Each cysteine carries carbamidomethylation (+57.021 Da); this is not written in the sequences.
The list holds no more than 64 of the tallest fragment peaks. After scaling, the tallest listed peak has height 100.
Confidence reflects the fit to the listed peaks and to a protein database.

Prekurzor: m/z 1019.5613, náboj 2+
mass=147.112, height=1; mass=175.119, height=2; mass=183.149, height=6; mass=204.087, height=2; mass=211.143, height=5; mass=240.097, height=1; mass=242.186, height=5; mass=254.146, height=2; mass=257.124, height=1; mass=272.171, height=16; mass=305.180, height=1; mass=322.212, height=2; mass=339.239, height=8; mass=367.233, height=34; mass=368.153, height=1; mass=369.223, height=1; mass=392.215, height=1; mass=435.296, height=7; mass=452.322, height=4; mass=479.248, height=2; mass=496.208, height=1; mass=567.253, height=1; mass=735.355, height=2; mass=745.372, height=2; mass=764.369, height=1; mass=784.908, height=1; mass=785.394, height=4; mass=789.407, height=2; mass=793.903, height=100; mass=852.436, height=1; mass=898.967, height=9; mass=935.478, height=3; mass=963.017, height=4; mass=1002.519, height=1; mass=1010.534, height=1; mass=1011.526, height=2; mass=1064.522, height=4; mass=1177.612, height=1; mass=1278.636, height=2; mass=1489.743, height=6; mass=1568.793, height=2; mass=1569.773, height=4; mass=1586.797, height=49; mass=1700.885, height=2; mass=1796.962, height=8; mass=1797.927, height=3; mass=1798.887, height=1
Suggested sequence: IKPIPPNTIESIQQSSSAK (confidence 99%)
Modifications: none; Error: -1.3 ppm; Taxon: Nasonia vitripennis; Neutral mass: 2037.108 Da; Order not shown by the fragments: P6-N7, S11-I12, S17-A18
Fragment annotation: 147.11 y(1), 183.15 internal PI-CO, 211.14 internal PI, 242.19 b(2), 257.12 internal QQ, 305.18 y(3), 322.21 b(3)-NH3, 339.24 b(3), 392.22 y(4), 435.30 b(4)-NH3, 452.32 b(4), 479.25 y(5), 735.36 y(7), 745.37 y(14) 2+, 784.91 y(15)-H2O 2+, 785.39 y(15)-NH3 2+, 793.90 y(15) 2+, 898.97 y(17) 2+, 935.48 y(9), 963.02 y(18) 2+, 1064.52 y(10), 1177.61 y(11), 1278.64 y(12), 1489.74 y(14), 1568.79 y(15)-H2O, 1569.77 y(15)-NH3, 1586.80 y(15), 1796.96 y(17)

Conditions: The specimen is from Nasonia vitripennis. Digestion enzyme: trypsin. Mass spectrometer: Q Exactive HF.